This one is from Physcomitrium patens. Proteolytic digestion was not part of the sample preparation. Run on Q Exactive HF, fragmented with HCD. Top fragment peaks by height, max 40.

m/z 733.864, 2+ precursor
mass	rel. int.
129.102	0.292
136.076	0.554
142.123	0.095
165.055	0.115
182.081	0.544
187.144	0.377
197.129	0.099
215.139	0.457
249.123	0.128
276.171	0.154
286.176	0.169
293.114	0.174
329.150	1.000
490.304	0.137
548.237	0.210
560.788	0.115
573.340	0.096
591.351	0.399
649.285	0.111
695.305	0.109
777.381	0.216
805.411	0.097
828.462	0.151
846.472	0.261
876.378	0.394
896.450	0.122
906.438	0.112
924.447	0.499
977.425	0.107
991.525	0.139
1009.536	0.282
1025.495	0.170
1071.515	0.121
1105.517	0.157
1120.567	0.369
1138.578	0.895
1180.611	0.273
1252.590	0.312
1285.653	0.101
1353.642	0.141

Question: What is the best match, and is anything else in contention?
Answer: ITFKTPGTYEFY
Match probability: 99%
Other candidates: n/a

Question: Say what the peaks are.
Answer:
imm. Y	136.08
y1	182.08
a2	187.14
b2-H2O	197.13
b2	215.14
internal TF	249.12
internal FK	276.17
internal YE	293.11
y2	329.15
b4	490.30
internal PGTYE	548.24
b10-H2O^2	560.79
b5-H2O	573.34
b5	591.35
internal PGTYEF	695.31
b8-H2O	828.46
b8	846.47
y7	876.38
y8	977.43
b9-H2O	991.53
b9	1009.54
y9	1105.52
b10-H2O	1120.57
b10	1138.58
y10	1252.59
b11	1285.65
y11	1353.64

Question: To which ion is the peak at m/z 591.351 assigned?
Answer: What appears at m/z 591.351 is b5, namely the first 5 residues (ITFKT), charge 1+.

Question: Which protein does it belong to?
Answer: Plastocyanin, chloroplastic (PETE, Q9SXW9), residues 141 to 152.

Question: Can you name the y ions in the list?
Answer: y1, y2, y7, y8, y9, y10 and y11.

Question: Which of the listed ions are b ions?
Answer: b2, b4, b5, b8, b9, b10 and b11.